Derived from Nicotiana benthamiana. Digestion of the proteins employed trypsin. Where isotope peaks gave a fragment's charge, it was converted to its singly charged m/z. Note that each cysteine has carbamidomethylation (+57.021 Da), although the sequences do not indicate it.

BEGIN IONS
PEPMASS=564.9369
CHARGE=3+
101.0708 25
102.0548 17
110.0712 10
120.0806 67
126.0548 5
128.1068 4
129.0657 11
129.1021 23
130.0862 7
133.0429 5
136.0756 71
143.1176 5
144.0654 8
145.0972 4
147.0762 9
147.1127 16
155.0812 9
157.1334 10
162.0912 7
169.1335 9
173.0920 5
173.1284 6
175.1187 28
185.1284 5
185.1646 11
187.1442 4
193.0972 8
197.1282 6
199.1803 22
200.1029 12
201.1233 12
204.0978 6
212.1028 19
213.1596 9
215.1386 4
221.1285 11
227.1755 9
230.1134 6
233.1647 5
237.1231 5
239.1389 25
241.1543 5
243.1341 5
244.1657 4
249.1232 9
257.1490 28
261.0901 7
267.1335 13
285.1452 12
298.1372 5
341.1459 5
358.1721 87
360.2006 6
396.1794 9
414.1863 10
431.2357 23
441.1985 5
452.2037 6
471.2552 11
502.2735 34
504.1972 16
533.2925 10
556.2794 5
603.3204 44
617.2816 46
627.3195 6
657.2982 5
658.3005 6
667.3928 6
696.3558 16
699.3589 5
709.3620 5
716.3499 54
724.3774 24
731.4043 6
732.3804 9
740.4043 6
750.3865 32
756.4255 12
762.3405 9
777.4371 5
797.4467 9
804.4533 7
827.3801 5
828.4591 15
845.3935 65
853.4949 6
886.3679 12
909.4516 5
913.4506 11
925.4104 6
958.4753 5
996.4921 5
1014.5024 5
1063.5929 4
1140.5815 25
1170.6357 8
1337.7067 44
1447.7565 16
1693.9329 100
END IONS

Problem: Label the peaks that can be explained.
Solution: 175.1187 is y1; 360.2006 is y3; 431.2357 is y4; 502.2735 is y5; 603.3204 is y6; 750.3865 is y7; 913.4506 is y8; 1014.5024 is y9; 129.0657 is b2; 200.1029 is b3; 732.3804 is y7-H2O; 996.4921 is y9-H2O; 762.3405 is b9-H2O; 925.4104 is b10-H2O; 101.0708 is a2; 212.1028 is internal GTA-H2O; 230.1134 is internal GTA; 358.1721 is internal TAAN; 120.0806 is Imm-F; 136.0756 is Imm-Y

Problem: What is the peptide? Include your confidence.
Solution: AGASGTAYTYFTAANAR
Match probability: 0.99

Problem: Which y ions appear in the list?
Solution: y1, y3, y4, y5, y6, y7, y8 and y9.

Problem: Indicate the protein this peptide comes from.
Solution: RNA helicase (LOC104247727, A0A1U7YSB3, Nicotiana sylvestris), residues 435 to 451; the same sequence is also encoded elsewhere (other genes: 1).

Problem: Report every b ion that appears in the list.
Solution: b2 and b3.